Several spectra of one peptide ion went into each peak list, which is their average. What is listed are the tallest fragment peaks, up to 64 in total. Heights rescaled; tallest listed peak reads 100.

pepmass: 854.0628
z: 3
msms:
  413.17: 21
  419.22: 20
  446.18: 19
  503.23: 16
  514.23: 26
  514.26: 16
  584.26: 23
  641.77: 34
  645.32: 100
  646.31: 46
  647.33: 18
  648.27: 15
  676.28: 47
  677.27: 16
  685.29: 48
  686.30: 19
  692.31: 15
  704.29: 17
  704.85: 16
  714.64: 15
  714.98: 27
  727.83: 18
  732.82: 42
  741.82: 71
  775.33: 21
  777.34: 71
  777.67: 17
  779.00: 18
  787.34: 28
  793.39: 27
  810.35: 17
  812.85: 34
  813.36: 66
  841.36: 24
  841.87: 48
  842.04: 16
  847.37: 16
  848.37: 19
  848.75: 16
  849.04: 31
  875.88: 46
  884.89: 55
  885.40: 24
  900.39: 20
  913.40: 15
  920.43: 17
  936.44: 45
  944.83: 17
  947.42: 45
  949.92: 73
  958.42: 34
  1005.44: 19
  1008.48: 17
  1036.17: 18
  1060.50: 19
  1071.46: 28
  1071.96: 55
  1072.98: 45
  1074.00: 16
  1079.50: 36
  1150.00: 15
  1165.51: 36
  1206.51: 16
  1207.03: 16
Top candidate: NHSHATQDLYDSIAAGSFPEWTL - confident
PTMs: none | Monoisotopic mass: 2559.1666 Da | Share of listed intensity explained: 60% | Bonds covered: 12 of 22 | From protein: Catalase isozyme 3 (CAT3, P18123) | Residues: 250-272 | Taxon: Zea mays
Ions assigned:
- int(PEW), 413.17
- y3, 419.22
- b8²⁺, 446.18
- int(PEWT), 514.23
- b10²⁺, 584.26
- b11²⁺, 641.77
- y5, 645.32
- y5 iso1, 646.31
- b6, 648.27
- b12-H2O²⁺, 676.28
- b12²⁺, 685.29
- b13-H2O²⁺, 732.82
- b13²⁺, 741.82
- b14²⁺, 777.34
- b15²⁺, 812.85
- b15²⁺ iso1, 813.36
- b16²⁺, 841.36
- p-NH3³⁺, 848.37
- b17-H2O²⁺, 875.88
- b17²⁺, 884.89
- b17²⁺ iso1, 885.40
- y8, 936.44
- b18-NH3²⁺, 949.92
- b18²⁺, 958.42
- y10-H2O, 1060.50
- b20²⁺, 1071.46
- b20²⁺ iso1, 1071.96
- b22-NH3²⁺, 1206.51
- b22-NH3²⁺ iso1, 1207.03

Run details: The analysed material came from Zea mays. Fragmentation method: CID.